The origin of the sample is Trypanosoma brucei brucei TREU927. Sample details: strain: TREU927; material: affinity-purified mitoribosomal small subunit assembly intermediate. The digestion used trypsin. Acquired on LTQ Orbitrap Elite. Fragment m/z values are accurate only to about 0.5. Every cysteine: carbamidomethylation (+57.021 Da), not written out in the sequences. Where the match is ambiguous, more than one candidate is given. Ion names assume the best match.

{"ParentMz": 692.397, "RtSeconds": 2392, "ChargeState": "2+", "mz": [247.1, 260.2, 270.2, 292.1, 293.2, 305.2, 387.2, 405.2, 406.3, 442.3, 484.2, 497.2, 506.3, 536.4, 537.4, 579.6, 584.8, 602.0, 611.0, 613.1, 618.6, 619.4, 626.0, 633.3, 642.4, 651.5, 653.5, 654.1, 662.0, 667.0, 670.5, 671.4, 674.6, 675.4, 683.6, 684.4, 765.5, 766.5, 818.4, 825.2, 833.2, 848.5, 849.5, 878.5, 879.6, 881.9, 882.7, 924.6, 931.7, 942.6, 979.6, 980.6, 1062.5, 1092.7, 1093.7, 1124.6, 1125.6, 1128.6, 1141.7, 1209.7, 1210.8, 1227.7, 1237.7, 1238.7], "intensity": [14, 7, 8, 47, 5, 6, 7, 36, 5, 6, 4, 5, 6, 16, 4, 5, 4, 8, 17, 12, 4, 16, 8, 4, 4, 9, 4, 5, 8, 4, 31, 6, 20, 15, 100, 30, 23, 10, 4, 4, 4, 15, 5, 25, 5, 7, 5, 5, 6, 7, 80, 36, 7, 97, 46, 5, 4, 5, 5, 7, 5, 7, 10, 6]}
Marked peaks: 260.2 y2 +IK, 536.4 y4 +YI, 651.5 y5 +D, 765.5 y6 +N, 878.5 y7 +L, 979.6 y8 +T, 1092.7 y9 +I, 611.0 y10(2+) +K, 292.1 b2 +YK, 405.2 b3 +I, 506.3 b4 +T, 619.4 b5 +L, 848.5 b7 +ND, 1124.6 b9 +YI, 1237.7 b10 +I, 633.3 y5-H2O, 602.0 y10-H2O(2+), 387.2 b3-H2O, 1209.7 a10, 683.6 p-H2O(2+), 406.3 b3+i, 537.4 y4+i, 766.5 y6+i, 849.5 b7+i, 879.6 y7+i, 980.6 y8+i, 1093.7 y9+i, 1125.6 b9+i, 1238.7 b10+i
Hits:
* YKITLNDYIIK: near certain, 99%
PTMs: none; Cleavages seen: 9 of 10; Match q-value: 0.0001; Protein: Dihydrolipoamide acetyltransferase component of pyruvate dehydrogenase complex (Tb10.6k15.3080, Q38AK7); Residues: 270-280; Protein's organism: Trypanosoma brucei; Measured neutral mass: 1382.779 Da; Order not shown by the fragments: Y8-I9